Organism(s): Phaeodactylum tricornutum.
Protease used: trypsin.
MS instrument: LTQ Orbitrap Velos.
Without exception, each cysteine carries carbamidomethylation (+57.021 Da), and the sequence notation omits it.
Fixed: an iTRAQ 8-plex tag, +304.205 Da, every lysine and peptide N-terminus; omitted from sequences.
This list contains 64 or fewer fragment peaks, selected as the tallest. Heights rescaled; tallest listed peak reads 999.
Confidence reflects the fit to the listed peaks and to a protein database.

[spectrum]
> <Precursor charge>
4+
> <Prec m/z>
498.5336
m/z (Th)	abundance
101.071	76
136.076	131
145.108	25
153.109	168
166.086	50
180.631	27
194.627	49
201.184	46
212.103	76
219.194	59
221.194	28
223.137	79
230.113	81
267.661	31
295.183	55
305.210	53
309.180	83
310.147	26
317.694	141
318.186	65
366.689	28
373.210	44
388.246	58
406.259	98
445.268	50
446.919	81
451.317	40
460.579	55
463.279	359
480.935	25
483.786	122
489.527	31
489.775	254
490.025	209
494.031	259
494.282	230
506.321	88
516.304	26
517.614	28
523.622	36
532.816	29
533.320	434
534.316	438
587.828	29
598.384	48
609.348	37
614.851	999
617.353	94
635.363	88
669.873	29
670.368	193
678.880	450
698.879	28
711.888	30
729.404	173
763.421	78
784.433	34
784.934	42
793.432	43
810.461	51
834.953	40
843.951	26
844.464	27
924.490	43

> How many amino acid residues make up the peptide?
Peptide length = 12 residues.

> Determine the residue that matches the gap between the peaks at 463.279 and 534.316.
Observed 71.037, residue mass 71.037, matched to alanine (A).

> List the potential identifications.
1. TGATQYVRPDKF	high

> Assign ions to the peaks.
101.071 [imm(Q)]; 136.076 [imm(Y)]; 166.086 [y1+]; 212.103 [int TQ-H2O]; 230.113 [int TQ]; 305.210 [cleaved tag]; 406.259 [b1+]; 445.268 [b2-H2O+]; 463.279 [b2+]; 483.786 [y5++]; 494.031 [precursor-H2O++++]; 494.282 [precursor-H2O++++ M+1]; 506.321 [a3+]; 516.304 [b3-H2O+]; 533.320 [y6++]; 534.316 [b3+]; 598.384 [y2+]; 609.348 [b11+++]; 614.851 [y7++]; 617.353 [b4-H2O+]; 635.363 [b4+]; 669.873 [y8-H2O++]; 670.368 [y8-NH3++]; 678.880 [y8++]; 729.404 [y9++]; 763.421 [b5+]; 784.433 [y11-H2O++]; 784.934 [y11-H2O++ M+1]; 793.432 [y11++]; 810.461 [y4+]

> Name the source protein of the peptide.
WW domain-containing protein (PHATR_43786, B5Y5W1), residues 218 to 229.

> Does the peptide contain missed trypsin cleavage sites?
Missed after K11; count 1.

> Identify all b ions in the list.
b1, b2, b3, b4, b5 and b11.

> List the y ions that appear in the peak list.
y1, y2, y4, y5, y6, y7, y8, y9 and y11.